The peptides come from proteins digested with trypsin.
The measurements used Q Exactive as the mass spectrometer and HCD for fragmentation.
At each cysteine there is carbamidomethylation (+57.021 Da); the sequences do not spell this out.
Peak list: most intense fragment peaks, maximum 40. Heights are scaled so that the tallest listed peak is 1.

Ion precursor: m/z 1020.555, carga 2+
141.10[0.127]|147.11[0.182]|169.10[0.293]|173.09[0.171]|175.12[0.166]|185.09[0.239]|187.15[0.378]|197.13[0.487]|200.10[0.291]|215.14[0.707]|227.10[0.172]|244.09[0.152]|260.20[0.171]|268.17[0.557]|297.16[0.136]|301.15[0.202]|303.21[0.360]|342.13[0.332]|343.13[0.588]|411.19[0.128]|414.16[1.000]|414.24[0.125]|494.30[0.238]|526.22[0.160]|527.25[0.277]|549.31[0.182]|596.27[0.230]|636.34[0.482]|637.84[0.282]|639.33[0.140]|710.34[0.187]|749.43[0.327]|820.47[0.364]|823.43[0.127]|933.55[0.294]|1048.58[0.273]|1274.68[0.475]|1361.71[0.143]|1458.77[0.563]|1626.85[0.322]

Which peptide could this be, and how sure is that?
1. LTAQPAPSPEDLALSMGTIK: 0.99

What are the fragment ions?
141.10 [internal PA-CO]; 147.11 [y(1)]; 169.10 [internal PA]; 173.09 [internal TA]; 185.09 [internal PS]; 187.15 [a(2)]; 197.13 [b(2)-H2O]; 200.10 [internal AQ]; 215.14 [b(2)]; 227.10 [internal PE]; 260.20 [y(2)]; 268.17 [b(3)-H2O]; 297.16 [internal AQP]; 301.15 [internal TAQ]; 342.13 [internal PED]; 411.19 [internal PSPE]; 414.24 [b(4)]; 526.22 [internal PSPED]; 549.31 [y(5)]; 636.34 [y(6)]; 637.84 [y(12)(2+)]; 749.43 [y(7)]; 820.47 [y(8)]; 933.55 [y(9)]; 1048.58 [y(10)]; 1274.68 [y(12)]; 1361.71 [y(13)]; 1458.77 [y(14)]; 1626.85 [y(16)]

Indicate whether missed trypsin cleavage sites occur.
Missed cleavages: none.